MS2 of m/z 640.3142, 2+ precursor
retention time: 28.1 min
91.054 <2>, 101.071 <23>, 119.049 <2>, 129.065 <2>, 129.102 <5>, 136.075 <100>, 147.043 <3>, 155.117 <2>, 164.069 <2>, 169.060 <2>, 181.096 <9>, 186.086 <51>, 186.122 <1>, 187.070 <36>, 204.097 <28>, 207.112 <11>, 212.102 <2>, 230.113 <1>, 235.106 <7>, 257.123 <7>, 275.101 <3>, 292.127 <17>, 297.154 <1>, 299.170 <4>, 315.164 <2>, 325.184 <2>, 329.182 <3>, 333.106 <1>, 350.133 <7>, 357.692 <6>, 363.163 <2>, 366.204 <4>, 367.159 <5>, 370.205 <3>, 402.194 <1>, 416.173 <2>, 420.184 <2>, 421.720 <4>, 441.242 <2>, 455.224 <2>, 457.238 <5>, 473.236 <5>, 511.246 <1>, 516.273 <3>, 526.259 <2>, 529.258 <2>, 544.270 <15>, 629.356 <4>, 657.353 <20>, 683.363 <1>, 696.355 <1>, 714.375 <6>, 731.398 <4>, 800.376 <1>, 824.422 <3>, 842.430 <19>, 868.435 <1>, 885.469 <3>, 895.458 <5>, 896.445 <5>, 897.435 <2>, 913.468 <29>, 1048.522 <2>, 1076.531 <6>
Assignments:
204.097	y2
367.159	y3
186.122	b2
315.164	b3
402.194	b4
473.236	b5
544.270	b6
657.353	b7
329.182	b7^2
714.375	b8
357.692	b8^2
842.430	b9
421.720	b9^2
913.468	b10
457.238	b10^2
1076.531	b11
186.086	y2-H2O
187.070	y2-NH3
350.133	y3-NH3
420.184	y4-H2O
297.154	b3-H2O
455.224	b5-H2O
526.259	b6-H2O
824.422	b9-H2O
895.458	b10-H2O
896.445	b10-NH3
516.273	a6
629.356	a7
885.469	a10
207.112	internal-AY-CO
212.102	internal-SAA-H2O
230.113	internal-SAA
235.106	internal-AY
257.123	internal-GQA
292.127	internal-YQ
299.170	internal-LGQ
363.163	internal-QAY
370.205	internal-ALGQ
101.071	imm. Q
136.075	imm. Y
Top hit: KGESAALGQAYQG
Match confidence: 99%
Monoisotopic mass: 1278.6204 Da
Cleavages seen: 10 of 12
Organism: Nitrospira moscoviensis
Measured neutral mass: 1278.614 Da

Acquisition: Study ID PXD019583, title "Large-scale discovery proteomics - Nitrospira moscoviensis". Sample: Nitrospira moscoviensis. Conditions of this sample: run type: fraction series; strain: M-1; genome: NZ_CP011801.1; material: cells; medium: NOB mineral salts medium with nitrite; setting: membrane bioreactor, steady state; extract: soluble protein fraction, high pH reversed-phase fractionated; fraction: high pH fraction 2. enzyme=trypsin. Instrument used: Q Exactive.